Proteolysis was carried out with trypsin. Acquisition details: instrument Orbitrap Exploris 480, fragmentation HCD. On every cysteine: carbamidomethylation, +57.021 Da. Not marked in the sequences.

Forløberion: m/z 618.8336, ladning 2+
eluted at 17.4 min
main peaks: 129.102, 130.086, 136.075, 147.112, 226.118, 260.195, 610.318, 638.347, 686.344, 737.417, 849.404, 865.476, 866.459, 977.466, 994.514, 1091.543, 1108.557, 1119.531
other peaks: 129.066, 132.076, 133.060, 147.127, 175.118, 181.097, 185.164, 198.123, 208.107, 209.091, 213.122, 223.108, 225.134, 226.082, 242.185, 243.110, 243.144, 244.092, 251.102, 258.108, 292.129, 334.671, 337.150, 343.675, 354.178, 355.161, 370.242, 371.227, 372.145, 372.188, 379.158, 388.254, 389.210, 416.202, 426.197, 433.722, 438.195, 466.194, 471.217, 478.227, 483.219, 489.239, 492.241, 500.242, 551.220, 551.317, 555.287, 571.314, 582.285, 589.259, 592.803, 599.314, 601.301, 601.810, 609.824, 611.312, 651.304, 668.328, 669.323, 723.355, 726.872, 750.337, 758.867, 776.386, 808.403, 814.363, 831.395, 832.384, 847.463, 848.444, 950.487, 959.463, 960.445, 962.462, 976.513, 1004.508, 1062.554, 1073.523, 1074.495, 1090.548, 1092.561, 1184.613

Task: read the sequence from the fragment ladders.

The precursor ion at m/z 618.8336 carries charge 2+, so its neutral mass is 1235.653 Da.

y ions read from the C-terminal end; the starting point is water plus a proton (19.018):
y1 147.112: +128.094 = K
y2 260.195: +113.083 = L/I
y3 388.254: +128.059 = Q
y4 551.317: +163.063 = Y
y5 638.347: +87.030 = S
y6 737.417: +99.070 = V
y7 865.476: +128.059 = Q
y8 994.514: +129.038 = E
y9 1108.557: +114.043 = N
MH+ - last y ion: 128.10 = K

b series | from N-terminus | start H+ (1.007):
b2 243.144: +242.137 = a gap that fits E + L/I, or K + N (order open)
b3 372.188: +129.044 = E
b4 500.242: +128.054 = Q
b5 599.314: +99.072 = V
b6 686.344: +87.030 = S
b7 849.404: +163.060 = Y
b8 977.466: +128.062 = Q
b9 1090.548: +113.082 = L/I
From the end of the b ladder to the whole peptide (MH+, less water): 128.10 = K

Peptide match KNEQVSYQLK; calc. mass 1235.651 Da. Telling L from I takes more than these masses.

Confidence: secure, 99%
Assignments: 147.112: y1, 260.195: y2, 388.254: y3, 551.317: y4, 638.347: y5, 737.417: y6, 865.476: y7, 994.514: y8, 1108.557: y9, 243.144: b2, 372.188: b3, 500.242: b4, 599.314: b5, 686.344: b6, 343.675: b6^2, 849.404: b7, 977.466: b8, 489.239: b8^2, 1090.548: b9, 129.102: y1-18, 130.086: y1-17, 242.185: y2-18, 370.242: y3-18, 371.227: y3-17, 847.463: y7-18, 848.444: y7-17, 976.513: y8-18, 225.134: b2-18, 226.118: b2-17, 354.178: b3-18, 355.161: b3-17, 483.219: b4-17, 582.285: b5-17, 668.328: b6-18, 669.323: b6-17, 334.671: b6-18^2, 831.395: b7-18, 832.384: b7-17, 416.202: b7-18^2, 959.463: b8-18, 960.445: b8-17, 1073.523: b9-17, 571.314: a5, 1062.554: a9, 609.824: p-18^2, 610.318: p-17^2, 223.108: internal SY-28, 226.082: internal NE-18, 244.092: internal NE, 251.102: internal SY, 258.108: internal EQ, 292.129: internal YQ, 379.158: internal SYQ, 471.217: internal NEQV, 478.227: internal QVSY, 492.241: internal SYQL, 136.075: imm(Y)